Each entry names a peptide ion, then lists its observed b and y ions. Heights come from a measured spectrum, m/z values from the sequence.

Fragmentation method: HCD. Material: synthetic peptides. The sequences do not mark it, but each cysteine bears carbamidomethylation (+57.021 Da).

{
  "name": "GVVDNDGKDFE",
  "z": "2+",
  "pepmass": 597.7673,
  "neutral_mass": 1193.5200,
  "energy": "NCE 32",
  "mzs": [148.060,157.097,256.166,295.129,371.193,519.722,538.251,595.272,710.299,824.342,900.406,939.369,1038.438,1047.474],
  "intensities": [62,70,17,15,4,4,10,47,31,48,39,100,53,11],
  "label": ["y1","b2","b3","y2","b4","y9²⁺","y4","y5","y6","y7","b9","y8","y9","b10"]
}

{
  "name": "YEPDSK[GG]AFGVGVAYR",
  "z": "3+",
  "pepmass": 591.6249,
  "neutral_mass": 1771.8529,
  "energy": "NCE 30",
  "mzs": [175.119,293.113,332.692,338.182,409.219,508.288,565.309,591.325,634.841,664.378,692.354,718.346,721.399,740.881,868.468,905.400,939.505,1181.643,1268.675],
  "intensities": [6,42,2,6,23,10,76,11,7,11,3,2,44,100,26,2,26,2,3],
  "label": ["y1","b2","y6²⁺","y2","y3","y4","y5","y10²⁺","y11²⁺","y6","y12²⁺","b13²⁺","y7","y13²⁺","y8","b7","y9","y10","y11"]
}

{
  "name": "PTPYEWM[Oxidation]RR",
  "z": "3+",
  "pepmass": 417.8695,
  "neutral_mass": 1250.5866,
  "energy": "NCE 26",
  "mzs": [175.119,199.108,332.671,397.192,478.724,527.250,577.774],
  "intensities": [3,16,2,1,5,100,21],
  "label": ["y1","b2","y4²⁺","y5²⁺","y6²⁺","y7²⁺","y8²⁺"]
}

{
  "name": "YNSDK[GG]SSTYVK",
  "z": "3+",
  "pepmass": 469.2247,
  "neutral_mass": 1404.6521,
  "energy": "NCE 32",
  "mzs": [147.113,246.181,255.650,278.114,365.146,409.245,463.751,480.173,510.292,521.264,564.780,597.324,621.802,684.356,722.310,926.494,1041.521,1128.553],
  "intensities": [55,42,3,39,6,32,12,8,35,7,26,61,3,100,3,9,8,4],
  "label": ["y1","y2","y4²⁺","b2","b3","y3","y7²⁺","b4","y4","y8²⁺","y9²⁺","y5","y10²⁺","y6","b5","y7","y8","y9"]
}

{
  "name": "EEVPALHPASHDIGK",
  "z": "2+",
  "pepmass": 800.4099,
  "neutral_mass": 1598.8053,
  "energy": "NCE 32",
  "mzs": [147.113,204.134,259.092,317.218,358.161,432.245,481.246,526.251,569.304,573.307,621.833,639.335,656.336,671.367,727.373,776.394,824.426,944.484,961.485,1074.569,1145.606,1242.659,1283.601,1396.686],
  "intensities": [9,27,86,23,9,8,9,5,5,3,69,8,13,8,9,12,100,6,23,9,9,47,6,3],
  "label": ["y1","y2","b2","y3","b3","y4","y9²⁺","b5","y5","y11²⁺","y12²⁺","b6","y6","y13²⁺","y7","b7","y8","b9","y9","y10","y11","y12","b12","b13"]
}

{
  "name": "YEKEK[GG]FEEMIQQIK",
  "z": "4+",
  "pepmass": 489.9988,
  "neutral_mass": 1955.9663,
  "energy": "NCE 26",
  "mzs": [147.113,258.661,260.197,293.113,315.203,388.255,516.314,599.275,629.398,664.795,721.337,760.439,1197.542],
  "intensities": [17,4,11,16,11,13,100,98,47,82,9,5,8],
  "label": ["y1","y4²⁺","y2","b2","y5²⁺","y3","y4","b8²⁺","y5","b9²⁺","b10²⁺","y6","b8"]
}

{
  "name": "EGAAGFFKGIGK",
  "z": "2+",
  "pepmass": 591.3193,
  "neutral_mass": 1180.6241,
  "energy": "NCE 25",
  "mzs": [147.113,204.134,258.108,317.218,329.146,374.240,404.703,433.214,518.267,533.235,680.304,808.399,865.420,978.504,1035.526],
  "intensities": [22,100,2,12,2,29,2,5,2,1,1,10,19,47,24],
  "label": ["y1","y2","b3","y3","b4","y4","b8²⁺","b9²⁺","b11²⁺","b6","b7","b8","b9","b10","b11"]
}

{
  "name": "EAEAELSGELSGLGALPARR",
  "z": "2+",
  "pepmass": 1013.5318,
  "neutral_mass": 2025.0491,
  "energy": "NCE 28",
  "mzs": [175.119,201.087,330.130,499.310,530.209,555.841,620.362,643.293,648.873,692.389,730.325,740.453,748.931,787.347,848.971,913.492,916.389,949.010,1110.674,1527.754],
  "intensities": [32,3,10,12,12,19,10,6,4,10,4,4,61,4,100,15,11,67,14,5],
  "label": ["y1","b2","b3","y4","b5","y11²⁺","y12²⁺","b6","y13²⁺","y14²⁺","b7","y7","y15²⁺","b8","y17²⁺","y18²⁺","b9","y19²⁺","y11","b16"]
}

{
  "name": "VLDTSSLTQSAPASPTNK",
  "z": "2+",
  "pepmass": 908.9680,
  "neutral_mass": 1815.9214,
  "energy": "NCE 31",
  "mzs": [147.113,213.160,261.156,328.187,362.203,429.234,459.256,516.266,546.288,603.298,617.325,714.378,716.383,745.378,785.415,817.430,872.447,945.489,1000.506,1032.521,1101.553,1214.638,1301.670,1388.702,1489.749,1604.776],
  "intensities": [3,13,9,13,5,8,65,4,27,6,7,100,4,1,25,3,32,2,17,2,40,13,15,10,4,6],
  "label": ["y1","b2","y2","b3","y3","b4","y4","b5","y5","b6","y6","y7","b7","y15²⁺","y8","b8","y9","b9","y10","b10","y11","y12","y13","y14","y15","y16"]
}

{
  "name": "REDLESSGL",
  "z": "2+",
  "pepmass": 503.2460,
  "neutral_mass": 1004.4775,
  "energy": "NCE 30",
  "mzs": [132.102,189.123,276.155,286.151,322.156,363.187,365.672,401.178,514.262,643.305,730.337,817.369,874.390],
  "intensities": [57,72,15,2,14,8,3,20,40,80,48,72,100],
  "label": ["y1","y2","y3","b2","b5²⁺","y4","b6²⁺","b3","b4","b5","b6","b7","b8"]
}

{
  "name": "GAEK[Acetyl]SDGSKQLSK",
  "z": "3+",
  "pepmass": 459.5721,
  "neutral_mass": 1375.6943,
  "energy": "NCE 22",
  "mzs": [129.066,147.113,234.145,258.108,347.229,374.222,428.214,431.735,475.251,560.304,624.825,630.273,949.495],
  "intensities": [22,2,2,3,1,8,3,1,23,39,100,1,2],
  "label": ["b2","y1","y2","b3","y3","y7²⁺","b4","y8²⁺","y9²⁺","y10²⁺","y11²⁺","b6","y9"]
}

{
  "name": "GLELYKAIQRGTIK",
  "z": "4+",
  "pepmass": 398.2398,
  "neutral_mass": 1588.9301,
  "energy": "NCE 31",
  "mzs": [147.113,171.113,260.197,300.155,351.716,393.240,408.259,430.935,443.777,473.949,507.825,574.367,589.356,645.898,665.878,702.426,815.510,886.547,1014.642],
  "intensities": [60,12,7,36,6,6,12,34,43,12,78,7,100,81,10,10,10,27,4],
  "label": ["y1","b2","y2","b3","y6²⁺","y10³⁺","y7²⁺","y11³⁺","y8²⁺","y12³⁺","y9²⁺","y5","y10²⁺","y11²⁺","b12²⁺","y6","y7","y8","y9"]
}

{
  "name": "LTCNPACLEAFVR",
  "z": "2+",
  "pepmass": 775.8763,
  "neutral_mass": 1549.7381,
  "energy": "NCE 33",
  "mzs": [175.119,215.139,274.187,375.170,421.256,489.213,492.293,531.774,588.795,621.336,657.302,668.810,734.420,894.450,965.487,1062.540,1176.583,1336.614,1437.661],
  "intensities": [10,11,4,4,6,5,16,21,2,14,1,1,16,27,17,100,24,11,1],
  "label": ["y1","b2","y2","b3","y3","b4","y4","y9²⁺","y10²⁺","y5","b6","y11²⁺","y6","y7","y8","y9","y10","y11","y12"]
}

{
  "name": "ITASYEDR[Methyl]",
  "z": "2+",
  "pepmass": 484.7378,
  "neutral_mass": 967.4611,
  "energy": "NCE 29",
  "mzs": [189.135,215.139,298.637,304.162,342.153,428.196,433.204,596.267,683.299,754.337,855.384],
  "intensities": [9,23,1,6,1,1,7,15,40,100,53],
  "label": ["y1","b2","y4²⁺","y2","y5²⁺","y7²⁺","y3","y4","y5","y6","y7"]
}